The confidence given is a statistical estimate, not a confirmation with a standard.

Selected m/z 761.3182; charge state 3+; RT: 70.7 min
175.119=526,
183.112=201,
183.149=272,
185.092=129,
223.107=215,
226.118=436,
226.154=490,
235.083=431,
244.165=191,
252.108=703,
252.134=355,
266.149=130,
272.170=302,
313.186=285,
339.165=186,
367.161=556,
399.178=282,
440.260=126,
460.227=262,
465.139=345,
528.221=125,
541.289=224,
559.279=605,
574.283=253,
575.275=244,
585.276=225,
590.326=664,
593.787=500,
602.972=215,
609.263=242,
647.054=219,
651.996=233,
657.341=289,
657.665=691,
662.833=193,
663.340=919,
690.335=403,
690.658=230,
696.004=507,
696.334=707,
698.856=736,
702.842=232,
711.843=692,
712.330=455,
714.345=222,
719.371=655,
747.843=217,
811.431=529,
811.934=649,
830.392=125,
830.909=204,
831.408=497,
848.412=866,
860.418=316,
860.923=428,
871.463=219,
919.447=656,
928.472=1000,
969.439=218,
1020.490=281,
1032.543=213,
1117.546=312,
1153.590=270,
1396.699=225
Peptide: S(+79.97)LS(+79.97)DPKPLS(+79.97)PTAEESAKER, probability 0.95
Mods: phosphorylation on S1, phosphorylation on S3 and phosphorylation on S9
Elemental formula: C86H147N24O42P3
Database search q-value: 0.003
Residues whose order the peaks leave open: S1-D4, P5-K6, P7-S9, S15-E18
Fragment assignments:
  175.119 y_1
  183.112 b_2-H3PO4
  460.227 y_8(2+)
  465.139 b_4-H3PO4
  559.279 y_10(2+)
  590.326 y_5
  593.787 y_11-H3PO4(2+)
  698.856 y_13-H3PO4(2+)
  719.371 y_6
  747.843 y_13(2+)
  811.431 y_15-H3PO4(2+)
  811.934 y_15-H3PO4(2+) M+1
  830.392 y_7-H2O
  848.412 y_7
  860.418 y_15(2+)
  860.923 y_15(2+) M+1
  919.447 y_8
  1020.490 y_9
  1117.546 y_10
  1396.699 y_13-H3PO4

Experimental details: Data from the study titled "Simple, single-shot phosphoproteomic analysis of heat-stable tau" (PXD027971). The study covers Macaca mulatta and Rattus norvegicus. Cleavage enzyme: trypsin. What were the spectra measured on? Q Exactive.